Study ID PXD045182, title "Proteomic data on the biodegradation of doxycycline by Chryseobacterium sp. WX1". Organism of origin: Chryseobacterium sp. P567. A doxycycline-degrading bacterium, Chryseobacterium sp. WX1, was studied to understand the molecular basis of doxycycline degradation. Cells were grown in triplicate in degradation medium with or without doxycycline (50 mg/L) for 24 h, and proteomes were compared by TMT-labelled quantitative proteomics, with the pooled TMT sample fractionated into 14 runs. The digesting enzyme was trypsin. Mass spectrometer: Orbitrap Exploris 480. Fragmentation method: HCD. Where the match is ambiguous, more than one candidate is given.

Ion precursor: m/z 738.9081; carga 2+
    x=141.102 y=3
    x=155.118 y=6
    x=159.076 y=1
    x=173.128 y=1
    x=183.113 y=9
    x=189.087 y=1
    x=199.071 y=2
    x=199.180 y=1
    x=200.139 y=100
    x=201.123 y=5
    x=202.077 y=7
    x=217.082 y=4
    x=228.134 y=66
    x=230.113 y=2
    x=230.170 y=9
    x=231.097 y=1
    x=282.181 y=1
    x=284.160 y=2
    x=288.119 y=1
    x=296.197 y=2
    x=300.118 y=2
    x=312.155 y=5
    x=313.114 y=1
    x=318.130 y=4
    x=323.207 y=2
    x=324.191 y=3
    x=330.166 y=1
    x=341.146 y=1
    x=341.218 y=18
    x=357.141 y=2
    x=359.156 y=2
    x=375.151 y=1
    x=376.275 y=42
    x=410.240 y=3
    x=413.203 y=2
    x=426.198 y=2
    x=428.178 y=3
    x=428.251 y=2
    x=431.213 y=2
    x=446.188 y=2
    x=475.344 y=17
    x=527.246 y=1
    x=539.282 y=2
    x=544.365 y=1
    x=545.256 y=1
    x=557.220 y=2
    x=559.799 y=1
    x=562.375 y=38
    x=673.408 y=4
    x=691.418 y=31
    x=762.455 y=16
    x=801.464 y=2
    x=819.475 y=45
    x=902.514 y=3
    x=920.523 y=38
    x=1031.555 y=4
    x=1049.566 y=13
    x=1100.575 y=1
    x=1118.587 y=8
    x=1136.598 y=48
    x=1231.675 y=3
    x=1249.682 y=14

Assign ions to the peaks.
| m/z | ion |
|---|---|
| 200.139 | a2 |
| 228.134 | b2 |
| 1136.598 | y9 |
| 819.475 | y6 |
| 376.275 | y1 |
| 562.375 | y3 |
| 920.523 | y7 |
| 691.418 | y4 |
| 341.218 | b3 |
| 475.344 | y2 |
| 762.455 | y5 |
| 1249.682 | y10 |
| 1049.566 | y8 |
| 230.170 | cleaved tag |
| 183.113 | int IS-18 |
| 1118.587 | y9-18 |
| 312.155 | int ISE-18 |
| 201.123 | int IS |
| 673.408 | y4-18 |
| 1031.555 | y8-18 |
| 217.082 | int SE |
| 318.130 | int SET |
| 410.240 | y6^2 |
| 902.514 | y7-18 |
| 1231.675 | y10-18 |
| 324.191 | b3-17 |
| 428.251 | b4 |
| 300.118 | int SET-18 |
| 539.282 | b5-18 |
| 230.113 | int TGA |
| 431.213 | int ISET |
| 323.207 | b3-18 |
| 359.156 | int ETGA |
| 801.464 | y6-18 |
| 199.071 | int SE-18 |
| 330.166 | int ISE |
| 544.365 | y3-18 |
| 173.128 | int IS-28 |
| 559.799 | y9-18^2 |
| 375.151 | int SETG |
| 288.119 | int ETG |
| 231.097 | int ET |
| 159.076 | int TG |
| 189.087 | int SE-28 |

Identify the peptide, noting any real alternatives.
{"NIISETGAESVK[TMT6plex]": "99%"}

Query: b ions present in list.
b2, b3 and b4.

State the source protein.
GatB/YqeY domain-containing protein (EU348_19545, A0A411DSA0, Chryseobacterium indologenes), residues 106 to 117.